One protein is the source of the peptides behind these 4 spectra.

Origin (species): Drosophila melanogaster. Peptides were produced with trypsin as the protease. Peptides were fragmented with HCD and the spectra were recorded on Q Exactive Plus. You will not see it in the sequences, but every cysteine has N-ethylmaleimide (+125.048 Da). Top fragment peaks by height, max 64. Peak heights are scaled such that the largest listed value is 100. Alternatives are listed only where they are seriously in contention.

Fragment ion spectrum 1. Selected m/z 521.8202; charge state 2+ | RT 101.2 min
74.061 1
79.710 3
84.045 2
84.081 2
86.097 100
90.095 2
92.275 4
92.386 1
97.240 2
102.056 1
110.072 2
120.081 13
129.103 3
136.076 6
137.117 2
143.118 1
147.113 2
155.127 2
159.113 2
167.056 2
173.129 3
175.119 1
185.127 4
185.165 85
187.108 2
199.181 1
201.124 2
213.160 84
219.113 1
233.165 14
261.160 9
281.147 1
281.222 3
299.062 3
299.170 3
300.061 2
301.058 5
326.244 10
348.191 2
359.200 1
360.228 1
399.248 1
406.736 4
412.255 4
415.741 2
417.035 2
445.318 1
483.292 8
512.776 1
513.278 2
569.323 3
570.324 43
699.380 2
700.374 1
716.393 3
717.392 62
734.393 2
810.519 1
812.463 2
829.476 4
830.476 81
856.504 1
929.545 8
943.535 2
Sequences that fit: {"IVIFSALNR[+10.0083]": "99%"}
Annotation:
ion	m/z
Imm-L/I	86.097
Imm-F	120.081
y1	185.127
a2	185.165
b2	213.160
internal-IF-28	233.165
internal-IF	261.160
y2	299.170
b3	326.244
internal-IFS	348.191
y6^2	359.200
internal-VIF	360.228
y7-18^2	406.736
y3	412.255
y7^2	415.741
y4	483.292
y5	570.324
y6-18	699.380
y6	717.392
y7-18	812.463
y7	830.476
y8	929.545

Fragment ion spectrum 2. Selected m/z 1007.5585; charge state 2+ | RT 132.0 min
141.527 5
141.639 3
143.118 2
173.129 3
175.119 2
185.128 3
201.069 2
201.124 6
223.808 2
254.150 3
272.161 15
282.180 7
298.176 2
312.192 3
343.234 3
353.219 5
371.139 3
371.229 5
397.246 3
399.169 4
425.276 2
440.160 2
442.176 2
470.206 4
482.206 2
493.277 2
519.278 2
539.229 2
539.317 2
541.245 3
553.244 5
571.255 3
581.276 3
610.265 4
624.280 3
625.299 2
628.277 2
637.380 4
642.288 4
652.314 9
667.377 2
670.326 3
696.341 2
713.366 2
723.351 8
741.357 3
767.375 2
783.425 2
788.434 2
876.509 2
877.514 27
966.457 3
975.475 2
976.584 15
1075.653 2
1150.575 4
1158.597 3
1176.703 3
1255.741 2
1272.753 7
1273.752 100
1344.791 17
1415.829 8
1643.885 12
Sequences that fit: {"SIAVCAAPTVVPLGASAVPR[+10.0083]": "99%"}
Annotation:
ion	m/z
a2	173.129
y1	185.128
b2	201.124
b3-18	254.150
b3	272.161
y2	282.180
internal-PTV	298.176
a4	343.234
b4-18	353.219
internal-CAA	371.139
b4	371.229
internal-PTVV	397.246
internal-AVC	399.169
internal-AVCA	470.206
y5	539.317
b5-18	581.276
y13^2	637.380
b6-18	652.314
y7	667.377
b6	670.326
a7	713.366
b7-18	723.351
b7	741.357
y9	877.514
y10	976.584
y11	1075.653
y12	1176.703
y13-18	1255.741
y13	1273.752
y14	1344.791
y15	1415.829
y16	1643.885

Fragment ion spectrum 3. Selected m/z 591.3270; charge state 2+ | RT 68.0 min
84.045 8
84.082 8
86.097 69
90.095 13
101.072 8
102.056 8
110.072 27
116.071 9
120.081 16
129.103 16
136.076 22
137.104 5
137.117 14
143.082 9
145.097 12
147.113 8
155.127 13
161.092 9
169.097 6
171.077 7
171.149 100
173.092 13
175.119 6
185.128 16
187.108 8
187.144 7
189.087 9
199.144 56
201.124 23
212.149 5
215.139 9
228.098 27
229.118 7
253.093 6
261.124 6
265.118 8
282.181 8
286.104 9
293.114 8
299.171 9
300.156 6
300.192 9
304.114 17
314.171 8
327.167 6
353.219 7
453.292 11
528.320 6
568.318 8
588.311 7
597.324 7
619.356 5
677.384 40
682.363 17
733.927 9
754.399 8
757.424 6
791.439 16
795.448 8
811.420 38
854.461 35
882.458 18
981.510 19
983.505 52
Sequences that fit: {"VVTAGWDGQIK[+8.0142]": "99%"}
Annotation:
ion	m/z
Imm-Q-17	84.045
Imm-L/I	86.097
Imm-Q	101.072
y1-18	137.117
internal-TA-28	145.097
y1	155.127
a2	171.149
internal-TA	173.092
b2	199.144
internal-VT	201.124
b3-18	282.181
internal-GQI	299.171
b3	300.192
b4-18	353.219
y4	453.292
y5	568.318
y6	754.399
y7	811.420
y8	882.458
y9	983.505

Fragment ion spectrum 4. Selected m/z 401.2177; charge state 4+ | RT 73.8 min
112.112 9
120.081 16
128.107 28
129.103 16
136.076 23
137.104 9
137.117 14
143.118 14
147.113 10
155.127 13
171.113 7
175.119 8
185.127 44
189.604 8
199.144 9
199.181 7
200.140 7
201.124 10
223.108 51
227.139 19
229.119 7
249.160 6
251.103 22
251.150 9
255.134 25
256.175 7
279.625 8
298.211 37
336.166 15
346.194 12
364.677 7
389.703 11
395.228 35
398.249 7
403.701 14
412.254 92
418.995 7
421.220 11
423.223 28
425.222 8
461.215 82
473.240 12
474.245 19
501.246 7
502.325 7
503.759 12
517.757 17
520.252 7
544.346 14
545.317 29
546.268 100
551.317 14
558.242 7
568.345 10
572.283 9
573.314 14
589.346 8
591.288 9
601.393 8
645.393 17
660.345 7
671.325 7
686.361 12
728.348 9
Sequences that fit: {"SYLHAPHDLGVNLR[+10.0083]": "99%"}
Annotation:
ion	m/z
Imm-Y	136.076
internal-LG-28	143.118
internal-LG	171.113
y1	185.127
internal-DL-28	201.124
a2	223.108
internal-DL	229.119
b2	251.103
internal-LH	251.150
y2	298.211
y3-17	395.228
b7^2	403.701
y3	412.254
b8^2	461.215
b4	501.246
b9^2	517.757
internal-PHDLG	520.252
b10^2	546.268
y5-17	551.317
y5	568.345
b5	572.283

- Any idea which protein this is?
  Pre-mRNA-processing factor 17 (CDC40, Q9VD52).

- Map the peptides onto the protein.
  SIAVCAAPTVVPLGASAVPR (49-68), SYLHAPHDLGVNLR (250-263), IVIFSALNR (482-490), VVTAGWDGQIK (563-573).

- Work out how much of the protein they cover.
  The coverage comes to 54 of 576 residues, or 9%.